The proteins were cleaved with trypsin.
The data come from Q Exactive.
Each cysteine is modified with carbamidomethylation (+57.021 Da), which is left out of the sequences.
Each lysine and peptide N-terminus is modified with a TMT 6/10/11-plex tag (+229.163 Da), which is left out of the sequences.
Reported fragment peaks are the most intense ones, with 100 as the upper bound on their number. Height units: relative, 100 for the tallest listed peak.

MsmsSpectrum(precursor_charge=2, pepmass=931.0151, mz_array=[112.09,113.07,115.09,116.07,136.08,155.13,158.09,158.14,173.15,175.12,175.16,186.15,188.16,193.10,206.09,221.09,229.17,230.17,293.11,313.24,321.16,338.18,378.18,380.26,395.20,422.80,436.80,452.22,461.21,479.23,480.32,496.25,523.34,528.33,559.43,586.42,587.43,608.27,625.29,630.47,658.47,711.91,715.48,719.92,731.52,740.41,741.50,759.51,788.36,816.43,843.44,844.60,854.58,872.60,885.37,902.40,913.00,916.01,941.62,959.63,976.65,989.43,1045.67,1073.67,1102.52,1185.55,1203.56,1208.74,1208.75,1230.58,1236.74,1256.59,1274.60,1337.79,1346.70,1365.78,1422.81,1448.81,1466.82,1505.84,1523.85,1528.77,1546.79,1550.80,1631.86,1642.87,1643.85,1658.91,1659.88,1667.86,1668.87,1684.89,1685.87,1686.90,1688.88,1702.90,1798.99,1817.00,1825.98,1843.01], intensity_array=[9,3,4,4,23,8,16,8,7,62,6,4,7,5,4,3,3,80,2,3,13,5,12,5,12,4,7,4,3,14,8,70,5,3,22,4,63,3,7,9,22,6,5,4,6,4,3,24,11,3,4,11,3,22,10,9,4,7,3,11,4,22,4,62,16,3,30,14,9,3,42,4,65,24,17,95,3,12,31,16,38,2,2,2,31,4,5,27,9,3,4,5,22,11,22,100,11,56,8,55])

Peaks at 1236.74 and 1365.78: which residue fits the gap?
Between the peaks lies a gap of 129.04, matching glutamate (E), for which the residue mass is 129.04.

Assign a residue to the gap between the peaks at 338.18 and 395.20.
Gap of 57.02 observed, consistent with residue mass 57.02 for glycine (G).

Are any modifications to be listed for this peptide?
None.

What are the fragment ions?
- 175.12: y1+ +R
- 338.18: y2+ +Y
- 395.20: y3+ +G
- 496.25: y4+ +T
- 625.29: y5+ +E
- 788.36: y6+ +Y
- 902.40: y7+ +N
- 989.43: y8+ +S
- 1102.52: y9+ +I
- 1203.56: y10+ +T
- 1274.60: y11+ +A
- 587.43: b1+ +K
- 658.47: b2+ +A
- 759.51: b3+ +T
- 872.60: b4+ +I
- 959.63: b5+ +S
- 1073.67: b6+ +N
- 1236.74: b7+ +Y
- 1365.78: b8+ +E
- 1466.82: b9+ +T
- 1523.85: b10+ +G
- 1686.90: b11+ +Y
- 158.09: y1-NH3+
- 321.16: y2-NH3+
- 378.18: y3-NH3+
- 479.23: y4-NH3+
- 608.27: y5-NH3+
- 885.37: y7-NH3+
- 1185.55: y10-H2O+
- 1256.59: y11-H2O+
- 741.50: b3-H2O+
- 854.58: b4-H2O+
- 941.62: b5-H2O+
- 528.33: b6-H2O++
- 1448.81: b9-H2O+
- 1505.84: b10-H2O+
- 559.43: a1+
- 630.47: a2+
- 731.52: a3+
- 844.60: a4+
- 1045.67: a6+
- 1208.74: a7+
- 1337.79: a8+
- 1658.91: a11+
- 193.10: GY-CO internal
- 221.09: GY internal
- 293.11: YE internal
- 112.09: immonium R-NH3
- 136.08: immonium Y
- 230.17: tag ion

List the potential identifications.
#1 KATISNYETGYR - very high, 99%